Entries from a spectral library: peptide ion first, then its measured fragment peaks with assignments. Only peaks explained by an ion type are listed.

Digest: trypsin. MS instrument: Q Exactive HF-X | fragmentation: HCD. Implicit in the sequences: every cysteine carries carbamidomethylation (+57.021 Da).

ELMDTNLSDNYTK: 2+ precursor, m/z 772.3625
104.055 42 M immonium
129.104 11 y1-H2O
130.089 7 y1-NH3
136.078 7 Y immonium
147.115 18 y1
215.142 100 a2
217.085 13 DT internal
225.127 17 b2-H2O
243.137 75 b2
247.078 24 MD internal
248.164 21 y2
331.130 8 DTN internal
348.127 7 MDT internal
356.168 19 b3-H2O
411.230 10 y3
471.197 9 b4-H2O
525.274 21 y4
572.244 14 b5-H2O
640.302 20 y5
642.294 7 y11-H2O++
642.790 7 y11-H2O++ M+1
727.336 76 y6
799.374 8 b7-H2O
840.422 30 y7
937.438 8 y8-NH3
954.467 37 y8
1055.515 38 y9
1170.545 48 y10
1301.586 35 y11
P(correct): 99%